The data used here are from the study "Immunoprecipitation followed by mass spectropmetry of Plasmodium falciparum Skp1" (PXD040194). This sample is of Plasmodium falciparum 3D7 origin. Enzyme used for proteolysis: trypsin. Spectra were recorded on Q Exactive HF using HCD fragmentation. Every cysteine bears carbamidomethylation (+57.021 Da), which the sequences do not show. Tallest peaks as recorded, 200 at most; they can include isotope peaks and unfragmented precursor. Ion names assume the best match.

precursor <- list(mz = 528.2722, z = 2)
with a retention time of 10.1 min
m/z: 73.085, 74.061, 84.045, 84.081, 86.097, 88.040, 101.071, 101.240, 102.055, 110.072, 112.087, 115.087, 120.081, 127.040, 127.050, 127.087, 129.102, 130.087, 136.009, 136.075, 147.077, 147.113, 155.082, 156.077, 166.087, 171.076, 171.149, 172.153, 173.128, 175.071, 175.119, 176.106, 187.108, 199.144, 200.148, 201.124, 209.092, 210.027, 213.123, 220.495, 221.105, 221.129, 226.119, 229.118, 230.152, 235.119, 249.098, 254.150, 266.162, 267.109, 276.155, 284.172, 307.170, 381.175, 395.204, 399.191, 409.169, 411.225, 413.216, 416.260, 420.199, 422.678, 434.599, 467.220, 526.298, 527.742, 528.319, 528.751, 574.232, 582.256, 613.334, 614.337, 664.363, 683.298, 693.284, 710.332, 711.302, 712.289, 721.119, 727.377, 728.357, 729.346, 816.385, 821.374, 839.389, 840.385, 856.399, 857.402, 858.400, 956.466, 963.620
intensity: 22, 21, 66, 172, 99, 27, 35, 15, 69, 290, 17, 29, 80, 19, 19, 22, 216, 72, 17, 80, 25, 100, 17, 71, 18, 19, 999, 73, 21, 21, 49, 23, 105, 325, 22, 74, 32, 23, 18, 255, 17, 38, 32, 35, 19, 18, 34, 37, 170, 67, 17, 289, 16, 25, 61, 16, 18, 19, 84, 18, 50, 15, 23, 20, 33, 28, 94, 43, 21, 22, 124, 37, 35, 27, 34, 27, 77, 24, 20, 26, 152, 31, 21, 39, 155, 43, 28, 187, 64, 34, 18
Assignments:
147.113,y1
284.172,y2
413.216,y3
526.298,y4
613.334,y5
307.170,y5²⁺
728.357,y6
857.402,y7
956.466,y8
199.144,b2
129.102,y1-H2O
130.087,y1-NH3
266.162,y2-H2O
395.204,y3-H2O
839.389,y7-H2O
420.199,y7-H2O²⁺
171.149,a2
173.128,SI-CO internal
201.124,SI internal
229.118,VE internal
249.098,EH-H2O internal
267.109,EH internal
84.045,immonium E-H2O
84.081,immonium K-NH3
86.097,immonium L/I
102.055,immonium E
110.072,immonium H
172.153,a2 M+1
200.148,b2 M+1
614.337,y5 M+1
840.385,y7-H2O M+1
858.400,y7 M+1
ID: VVEN(deam)SIEHK
Posterior probability: 99%
Close rivals: nothing close
Formula: C45H74N12O17
Monoisotopic mass: 1054.5295 Da
Precursor mass error: +0.3 ppm
Explained intensity: 68%
Backbone bonds with an ion: 8 of 8
From protein: Merozoite surface protein 1 (MSP1, Q8I0U8)
Position in protein: 778-786
Protein's organism: Plasmodium falciparum
Residues whose order the peaks leave open: none